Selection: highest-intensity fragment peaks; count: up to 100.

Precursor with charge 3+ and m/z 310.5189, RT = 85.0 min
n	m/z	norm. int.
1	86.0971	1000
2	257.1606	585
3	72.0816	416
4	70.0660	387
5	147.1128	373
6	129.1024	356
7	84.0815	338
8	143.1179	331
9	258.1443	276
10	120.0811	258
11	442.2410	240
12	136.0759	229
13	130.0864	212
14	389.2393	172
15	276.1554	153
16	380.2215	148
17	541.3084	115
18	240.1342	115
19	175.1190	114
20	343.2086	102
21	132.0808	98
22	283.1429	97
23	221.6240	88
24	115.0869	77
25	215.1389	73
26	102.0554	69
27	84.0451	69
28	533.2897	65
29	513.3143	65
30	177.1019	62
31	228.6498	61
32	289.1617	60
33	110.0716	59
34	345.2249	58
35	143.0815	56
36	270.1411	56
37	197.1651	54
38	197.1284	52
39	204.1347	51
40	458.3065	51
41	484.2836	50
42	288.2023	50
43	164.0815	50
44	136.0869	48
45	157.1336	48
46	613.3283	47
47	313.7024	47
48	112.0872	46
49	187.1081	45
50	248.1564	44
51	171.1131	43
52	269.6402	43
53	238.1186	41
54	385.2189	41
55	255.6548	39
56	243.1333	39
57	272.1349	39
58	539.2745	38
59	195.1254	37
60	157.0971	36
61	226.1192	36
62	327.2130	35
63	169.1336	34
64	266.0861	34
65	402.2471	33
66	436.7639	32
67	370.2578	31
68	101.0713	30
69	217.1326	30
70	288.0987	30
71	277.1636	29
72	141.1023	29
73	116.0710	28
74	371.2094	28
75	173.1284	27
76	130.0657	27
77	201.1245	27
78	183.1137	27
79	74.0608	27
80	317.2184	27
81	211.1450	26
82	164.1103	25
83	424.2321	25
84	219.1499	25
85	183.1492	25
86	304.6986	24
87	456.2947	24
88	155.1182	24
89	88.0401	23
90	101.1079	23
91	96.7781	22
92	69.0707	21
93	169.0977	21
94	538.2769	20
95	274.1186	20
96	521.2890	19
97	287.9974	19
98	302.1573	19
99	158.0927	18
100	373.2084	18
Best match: GLRDVLEK
Probability: 99%
Alternatives: none close
Chemical formula: C40H72N12O13
Error: +0.7 ppm
Share of listed intensity explained: 54%
Bonds covered: 7 of 7
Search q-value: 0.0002
Measured neutral mass: 928.535 Da
Explained peaks: {"72.0816": "imm V", "74.0608": "y1(2+)", "84.0451": "imm E-H2O", "84.0815": "imm K-NH3", "86.0971": "imm L/I", "88.0401": "imm D", "101.1079": "imm K", "102.0554": "imm E", "112.0872": "imm R-NH3", "129.1024": "y1-H2O", "130.0657": "y2-NH3(2+)", "130.0864": "y1-NH3", "143.1179": "a2", "147.1128": "y1", "164.1103": "b3(2+)", "171.1131": "b2", "195.1254": "y3(2+)", "215.1389": "int. LE-CO", "221.6240": "b4(2+)", "243.1333": "int. LE", "258.1443": "y2-H2O", "272.1349": "int. RD", "276.1554": "y2", "327.2130": "b3", "380.2215": "y6(2+)", "385.2189": "int. LRD", "389.2393": "y3", "424.2321": "b4-H2O", "436.7639": "y7(2+)", "442.2410": "b4", "513.3143": "a5", "541.3084": "b5"}

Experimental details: The digesting enzyme was trypsin. Fragment spectra were generated by HCD and measured on Q Exactive.